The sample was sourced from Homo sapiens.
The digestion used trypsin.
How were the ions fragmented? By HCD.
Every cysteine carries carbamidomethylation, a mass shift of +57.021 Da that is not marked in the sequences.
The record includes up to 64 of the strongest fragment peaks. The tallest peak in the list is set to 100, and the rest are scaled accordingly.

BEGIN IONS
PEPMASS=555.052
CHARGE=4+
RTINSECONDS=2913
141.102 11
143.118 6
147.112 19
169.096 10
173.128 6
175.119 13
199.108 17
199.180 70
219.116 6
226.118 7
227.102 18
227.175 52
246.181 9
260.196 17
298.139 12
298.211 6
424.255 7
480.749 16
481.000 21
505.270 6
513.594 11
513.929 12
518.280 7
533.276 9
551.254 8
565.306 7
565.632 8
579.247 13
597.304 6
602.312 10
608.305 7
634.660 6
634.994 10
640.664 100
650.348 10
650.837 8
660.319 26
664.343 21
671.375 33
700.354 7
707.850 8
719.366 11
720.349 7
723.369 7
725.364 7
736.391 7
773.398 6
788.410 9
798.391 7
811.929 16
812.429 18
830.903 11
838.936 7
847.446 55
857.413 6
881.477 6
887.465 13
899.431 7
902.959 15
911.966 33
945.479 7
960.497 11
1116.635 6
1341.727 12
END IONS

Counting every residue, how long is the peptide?
It contains 20 residues.

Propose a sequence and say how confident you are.
1) LLAPEAGSHPQQTQKLEEIK | 0.99

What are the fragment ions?
int AP-CO = 141.102, y1 = 147.112, int AP = 169.096, int PE-CO = 199.108, a2 = 199.180, int PQ = 226.118, int PE = 227.102, b2 = 227.175, y2 = 260.196, int APE = 298.139, b3 = 298.211, y17++++ = 480.749, y17++++ isotope = 481.000, y4 = 518.280, y15+++ = 565.306, int PEAGSH = 579.247, y16+++ = 608.305, y17+++ = 640.664, y18+++ = 664.343, y11++ = 671.375, y14++ = 811.929, y14++ isotope = 812.429, y15-NH3++ = 838.936, y15++ = 847.446, y16-H2O++ = 902.959, y16++ = 911.966, y17++ = 960.497, y9 = 1116.635, y11 = 1341.727